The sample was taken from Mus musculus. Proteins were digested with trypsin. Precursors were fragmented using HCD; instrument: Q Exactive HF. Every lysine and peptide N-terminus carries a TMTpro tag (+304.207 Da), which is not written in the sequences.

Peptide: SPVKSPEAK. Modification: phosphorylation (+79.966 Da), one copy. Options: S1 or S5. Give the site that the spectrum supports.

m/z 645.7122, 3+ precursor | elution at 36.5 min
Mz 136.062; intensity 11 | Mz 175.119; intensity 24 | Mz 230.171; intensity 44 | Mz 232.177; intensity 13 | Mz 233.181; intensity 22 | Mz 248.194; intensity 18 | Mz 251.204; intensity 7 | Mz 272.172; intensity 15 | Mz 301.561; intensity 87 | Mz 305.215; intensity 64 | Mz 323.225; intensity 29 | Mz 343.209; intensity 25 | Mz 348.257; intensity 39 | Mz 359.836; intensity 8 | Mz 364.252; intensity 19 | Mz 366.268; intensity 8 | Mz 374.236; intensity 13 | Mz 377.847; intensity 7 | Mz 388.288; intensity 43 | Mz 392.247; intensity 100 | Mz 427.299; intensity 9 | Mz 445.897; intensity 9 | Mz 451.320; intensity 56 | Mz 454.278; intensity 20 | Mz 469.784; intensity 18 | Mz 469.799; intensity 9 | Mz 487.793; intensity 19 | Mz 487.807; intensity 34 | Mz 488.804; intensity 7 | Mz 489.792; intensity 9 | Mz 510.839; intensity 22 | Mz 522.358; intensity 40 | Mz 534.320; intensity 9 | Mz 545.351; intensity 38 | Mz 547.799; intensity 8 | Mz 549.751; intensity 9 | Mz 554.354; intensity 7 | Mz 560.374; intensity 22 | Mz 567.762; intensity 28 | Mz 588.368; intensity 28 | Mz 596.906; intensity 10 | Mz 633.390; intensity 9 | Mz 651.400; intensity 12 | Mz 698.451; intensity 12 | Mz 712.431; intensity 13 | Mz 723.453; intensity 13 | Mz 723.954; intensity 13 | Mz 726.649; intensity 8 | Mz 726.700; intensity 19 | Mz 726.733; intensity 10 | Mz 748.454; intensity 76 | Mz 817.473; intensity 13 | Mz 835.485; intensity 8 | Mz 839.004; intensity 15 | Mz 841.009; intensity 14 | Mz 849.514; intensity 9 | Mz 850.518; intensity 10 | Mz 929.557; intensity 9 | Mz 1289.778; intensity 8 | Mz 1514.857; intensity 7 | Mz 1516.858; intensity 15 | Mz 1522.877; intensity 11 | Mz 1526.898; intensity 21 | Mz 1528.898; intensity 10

Looking at b1+ at 392.247, b4++ at 510.839 and b3+ at 588.368, the match is with S5, not with S1. The site of modification is S5; the peptide is SPVKS(ph)PEAK.

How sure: high
Identified fragments:
  305.22 whole tag
  364.25 a1+
  392.25 b1+
  451.32 y1+
  510.84 b4++
  522.36 y2+
  545.35 b5-H3PO4++
  560.37 a3+
  588.37 b3+
  633.39 y3-H2O+
  651.40 y3+
  723.45 y8-H3PO4++
  723.95 y8-H3PO4++ M+1
  748.45 y4+
  817.47 y5-H3PO4+